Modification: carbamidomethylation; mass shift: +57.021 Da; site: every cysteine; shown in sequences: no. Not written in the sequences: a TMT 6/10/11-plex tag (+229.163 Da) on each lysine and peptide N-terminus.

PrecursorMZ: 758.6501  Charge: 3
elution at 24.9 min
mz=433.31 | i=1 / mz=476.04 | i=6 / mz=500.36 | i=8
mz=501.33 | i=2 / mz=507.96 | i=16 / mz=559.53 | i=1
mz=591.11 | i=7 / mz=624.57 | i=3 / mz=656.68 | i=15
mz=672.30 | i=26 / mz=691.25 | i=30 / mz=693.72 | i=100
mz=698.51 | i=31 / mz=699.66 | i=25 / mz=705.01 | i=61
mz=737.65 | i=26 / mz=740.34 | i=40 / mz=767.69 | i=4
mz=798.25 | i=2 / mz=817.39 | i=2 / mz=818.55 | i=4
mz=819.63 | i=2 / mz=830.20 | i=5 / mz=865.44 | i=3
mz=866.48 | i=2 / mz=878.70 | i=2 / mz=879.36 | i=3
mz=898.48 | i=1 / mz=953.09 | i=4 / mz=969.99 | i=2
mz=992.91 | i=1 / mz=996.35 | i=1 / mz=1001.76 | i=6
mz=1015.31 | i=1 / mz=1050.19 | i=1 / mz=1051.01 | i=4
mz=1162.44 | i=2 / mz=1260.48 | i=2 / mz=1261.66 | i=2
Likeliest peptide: M[+15.9949]SCFSRPS[+79.9663]MS[+79.9663]PTPLDR (0.70); or M[+15.9949]SCFSRPS[+79.9663]MSPT[+79.9663]PLDR (0.20)
The site of the modification is ambiguous.
Taxon: Homo sapiens
Explained peaks (first sequence):
- 500.36: y4
- 501.33: y4 iso1
- 507.96: b6²⁺
- 591.11: b8-H3PO4²⁺
- 624.57: b3
- 656.68: b9-H3PO4²⁺
- 698.51: y6
- 705.01: b9²⁺
- 767.69: y7-H3PO4
- 865.44: y7
- 866.48: y7 iso1
- 898.48: y8-H3PO4
- 1001.76: b15-H3PO4²⁺

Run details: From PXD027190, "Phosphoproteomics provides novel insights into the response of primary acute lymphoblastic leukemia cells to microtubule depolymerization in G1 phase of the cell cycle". This one is from Homo sapiens. Sample conditions: strain: ALL-5 primary acute lymphoblastic leukemia cells; material: cells (G1 phase, elutriated); health: acute lymphoblastic leukemia; medium: Iscove's Modified Dulbecco's Medium with supplements; extract: phosphopeptide enriched (TiO2 and Fe-NTA). The digestion used trypsin. Instrument for these spectra: Orbitrap Fusion Lumos. Low-resolution MS/MS; allow 0.5 m/z on fragment masses.